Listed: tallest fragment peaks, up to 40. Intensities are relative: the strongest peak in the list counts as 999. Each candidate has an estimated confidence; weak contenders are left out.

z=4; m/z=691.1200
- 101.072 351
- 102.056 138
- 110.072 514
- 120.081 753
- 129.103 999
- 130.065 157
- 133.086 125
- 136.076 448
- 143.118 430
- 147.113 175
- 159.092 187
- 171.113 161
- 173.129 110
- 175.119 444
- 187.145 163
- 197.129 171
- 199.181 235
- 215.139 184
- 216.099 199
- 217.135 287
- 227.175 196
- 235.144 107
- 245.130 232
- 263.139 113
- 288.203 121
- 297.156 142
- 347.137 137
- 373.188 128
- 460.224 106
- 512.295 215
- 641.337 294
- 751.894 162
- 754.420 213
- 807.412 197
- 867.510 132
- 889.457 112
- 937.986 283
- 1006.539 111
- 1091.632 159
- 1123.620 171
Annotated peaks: 175.12 y1 | 512.30 y4 | 641.34 y5 | 754.42 y6 | 867.51 y7 | 1123.62 y10 | 751.89 y14++ | 889.46 y16++ | 937.99 y17++ | 807.41 y15-NH3++ | 297.16 b3-H2O | 347.14 int SQM | 373.19 int QML | 460.22 int SQML | 101.07 Imm-Q | 102.06 Imm-E | 110.07 Imm-H | 120.08 Imm-F
Top hit: VSQMLILTPFQGQGHGAQLLETVHR as its M+1 isotope, highly likely
Modifications: none; Molecular formula: C122H198N36O35S; Share of listed intensity explained: 47%; Bond coverage: 9 of 24; Protein: Histone acetyltransferase type B catalytic subunit (HAT1, O14929); Position in protein: 238-262; Observed mass: 2760.451 Da (M+1 peak)

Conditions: Organism: Homo sapiens. The sample: material: peripheral blood mononuclear cells; treatment: inflammatory stimulation plus dexamethasone; extract: cytoplasmic proteins. The digest was prepared with trypsin. The fragmentation method was HCD.